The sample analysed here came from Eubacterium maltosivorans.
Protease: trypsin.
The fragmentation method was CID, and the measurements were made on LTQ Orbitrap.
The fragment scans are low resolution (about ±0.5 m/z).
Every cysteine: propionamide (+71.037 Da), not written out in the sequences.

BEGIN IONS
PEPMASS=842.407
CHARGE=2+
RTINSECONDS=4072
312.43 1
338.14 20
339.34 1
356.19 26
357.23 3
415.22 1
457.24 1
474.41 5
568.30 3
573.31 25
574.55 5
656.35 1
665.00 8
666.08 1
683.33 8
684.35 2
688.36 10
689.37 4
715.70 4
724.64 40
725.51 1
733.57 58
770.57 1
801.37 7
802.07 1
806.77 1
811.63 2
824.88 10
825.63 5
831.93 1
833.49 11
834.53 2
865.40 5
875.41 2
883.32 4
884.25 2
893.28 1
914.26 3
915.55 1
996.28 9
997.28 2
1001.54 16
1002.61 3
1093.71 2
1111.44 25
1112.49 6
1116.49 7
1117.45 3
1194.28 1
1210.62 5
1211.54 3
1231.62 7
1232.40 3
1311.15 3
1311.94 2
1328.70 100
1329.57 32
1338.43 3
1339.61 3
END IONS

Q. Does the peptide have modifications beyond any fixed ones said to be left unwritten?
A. None.

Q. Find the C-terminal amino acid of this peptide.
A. Arginine, written R.

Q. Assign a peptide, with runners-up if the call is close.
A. AFHPDDSIIDVQGNR
Conf.: 0.99

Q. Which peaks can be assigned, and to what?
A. 338.14 b(3)-H2O | 356.19 b(3) | 357.23 b(3) iso1 | 474.41 y(4) | 568.30 b(5) | 573.31 y(5) | 665.00 y(12) 2+ | 683.33 b(6) | 684.35 b(6) iso1 | 688.36 y(6) | 689.37 y(6) iso1 | 724.64 y(13)-H2O 2+ | 733.57 y(13) 2+ | 801.37 y(7) | 833.49 parent-H2O 2+ | 865.40 b(8)-H2O | 883.32 b(8) | 884.25 b(8) iso1 | 1001.54 y(9) | 1002.61 y(9) iso1 | 1111.44 b(10) | 1112.49 b(10) iso1 | 1116.49 y(10) | 1117.45 y(10) iso1 | 1210.62 b(11) | 1211.54 b(11) iso1 | 1231.62 y(11) | 1328.70 y(12) | 1329.57 y(12) iso1

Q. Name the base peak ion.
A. m/z 1328.70 = y(12); the last 12 residues (PDDSIIDVQGNR), charge 1+.